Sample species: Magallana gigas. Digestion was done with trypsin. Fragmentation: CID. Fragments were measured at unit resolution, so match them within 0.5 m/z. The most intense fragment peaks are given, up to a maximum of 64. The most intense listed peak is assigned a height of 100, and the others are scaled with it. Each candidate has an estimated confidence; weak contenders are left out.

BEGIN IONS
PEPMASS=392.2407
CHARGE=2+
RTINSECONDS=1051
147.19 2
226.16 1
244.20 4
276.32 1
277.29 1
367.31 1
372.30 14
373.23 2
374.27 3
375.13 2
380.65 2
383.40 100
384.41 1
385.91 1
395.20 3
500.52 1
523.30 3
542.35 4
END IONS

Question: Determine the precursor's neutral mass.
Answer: 782.467 Da [(m/z − 1.00728) × 2].

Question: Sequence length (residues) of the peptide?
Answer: 7 amino acid residues.

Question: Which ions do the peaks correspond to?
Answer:
y2: 244.20
y3: 372.30
y3 iso1: 373.23
prec-H2O^2: 383.40
b4-NH3: 395.20
b5-NH3: 523.30
y5: 542.35

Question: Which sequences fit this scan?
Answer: QLGLQPK (prob. 99%)

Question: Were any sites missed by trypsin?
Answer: It has none.